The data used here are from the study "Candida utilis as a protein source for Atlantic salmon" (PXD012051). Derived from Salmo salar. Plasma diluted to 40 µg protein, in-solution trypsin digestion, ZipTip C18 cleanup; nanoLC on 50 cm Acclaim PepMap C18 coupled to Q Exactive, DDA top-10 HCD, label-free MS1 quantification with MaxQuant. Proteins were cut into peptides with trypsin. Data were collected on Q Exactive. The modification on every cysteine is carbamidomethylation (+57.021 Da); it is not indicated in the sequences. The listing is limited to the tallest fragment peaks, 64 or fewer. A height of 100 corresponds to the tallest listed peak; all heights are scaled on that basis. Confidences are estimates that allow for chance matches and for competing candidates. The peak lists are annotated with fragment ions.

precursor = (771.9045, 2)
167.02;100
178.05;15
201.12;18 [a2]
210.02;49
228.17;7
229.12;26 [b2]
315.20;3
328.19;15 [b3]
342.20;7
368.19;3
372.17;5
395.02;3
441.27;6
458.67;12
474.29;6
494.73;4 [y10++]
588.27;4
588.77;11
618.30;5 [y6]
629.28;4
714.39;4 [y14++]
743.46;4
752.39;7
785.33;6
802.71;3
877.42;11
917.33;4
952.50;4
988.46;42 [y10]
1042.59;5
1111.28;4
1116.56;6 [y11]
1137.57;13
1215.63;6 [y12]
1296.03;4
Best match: DLVVKPGTDEGVEGK
Certainty: probable, 90%
Other contenders: none found
Modifications: none
Precursor mass error: +0.5 ppm
Intensity explained: 29%
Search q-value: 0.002
Observed mass: 1541.794 Da
Specificity: one end was not made by the enzyme
Order taken from the database: P6-D9, E10-K15